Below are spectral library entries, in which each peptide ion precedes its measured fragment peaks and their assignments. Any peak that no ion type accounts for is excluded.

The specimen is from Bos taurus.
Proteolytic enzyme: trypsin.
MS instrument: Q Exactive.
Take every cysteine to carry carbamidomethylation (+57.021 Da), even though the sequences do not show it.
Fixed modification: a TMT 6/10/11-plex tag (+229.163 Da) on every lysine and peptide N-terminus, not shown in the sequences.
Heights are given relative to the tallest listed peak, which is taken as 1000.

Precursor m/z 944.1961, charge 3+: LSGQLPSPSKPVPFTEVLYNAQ
101.072: I = 104 imm Q
102.056: I = 69 imm E
120.081: I = 317 imm F
136.076: I = 1000 imm Y
147.077: I = 391 y1
201.087: I = 70 y2-NH3
218.114: I = 202 y2
230.170: I = 947 intact tag
328.166: I = 61 internal PFT-H2O
343.254: I = 120 b1
346.175: I = 62 internal PFT
349.151: I = 77 internal YNA
475.220: I = 102 internal PFTE
615.366: I = 267 b4
727.444: I = 303 b10++
728.450: I = 376 b5
825.503: I = 448 b6
912.536: I = 75 b7
947.572: I = 55 b14++
1062.611: I = 221 b16++
1112.148: I = 143 b17++
1168.680: I = 85 b18++
Estimated confidence: confident